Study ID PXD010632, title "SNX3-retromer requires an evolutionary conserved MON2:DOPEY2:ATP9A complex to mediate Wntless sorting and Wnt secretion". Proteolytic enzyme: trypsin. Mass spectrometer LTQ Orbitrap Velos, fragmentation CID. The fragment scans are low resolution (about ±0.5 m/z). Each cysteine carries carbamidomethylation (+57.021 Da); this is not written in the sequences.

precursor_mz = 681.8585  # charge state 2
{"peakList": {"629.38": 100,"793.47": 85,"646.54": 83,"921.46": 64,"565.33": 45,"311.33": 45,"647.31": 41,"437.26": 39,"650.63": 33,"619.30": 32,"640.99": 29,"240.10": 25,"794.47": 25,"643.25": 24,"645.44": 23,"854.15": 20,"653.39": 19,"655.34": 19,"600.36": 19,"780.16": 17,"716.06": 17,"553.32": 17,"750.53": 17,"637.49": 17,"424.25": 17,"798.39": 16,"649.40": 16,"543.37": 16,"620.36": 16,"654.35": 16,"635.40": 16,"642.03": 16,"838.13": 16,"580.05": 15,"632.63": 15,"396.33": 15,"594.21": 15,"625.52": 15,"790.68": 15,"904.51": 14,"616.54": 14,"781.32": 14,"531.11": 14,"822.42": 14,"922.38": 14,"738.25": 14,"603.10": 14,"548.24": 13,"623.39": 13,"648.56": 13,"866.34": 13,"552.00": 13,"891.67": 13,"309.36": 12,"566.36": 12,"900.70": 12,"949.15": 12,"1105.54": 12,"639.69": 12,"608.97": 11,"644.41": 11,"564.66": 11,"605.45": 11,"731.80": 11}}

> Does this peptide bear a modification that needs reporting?
Yes. Modification entry: a heavy SILAC label on R11.

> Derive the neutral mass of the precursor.
Computed: 1361.702 Da. Method: (m/z − 1.00728) × 2.

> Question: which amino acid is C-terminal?
Arginine, R.

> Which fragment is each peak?
309.36 y2 +QR(+6), 437.26 y3 +Q, 565.33 y4 +Q, 793.47 y6 +DL, 921.46 y7 +Q, 1105.54 y9 +AL, 798.39 b7, 904.51 y7-NH3, 240.10 b2-H2O, 311.33 b3-H2O, 424.25 b4-H2O, 553.32 b5-NH3 or y9²⁺, 566.36 y4 iso1, 794.47 y6 iso1, 922.38 y7 iso1

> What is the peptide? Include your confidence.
{"EQALQDLQQQR(+6)": 0.99}

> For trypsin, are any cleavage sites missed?
No, none.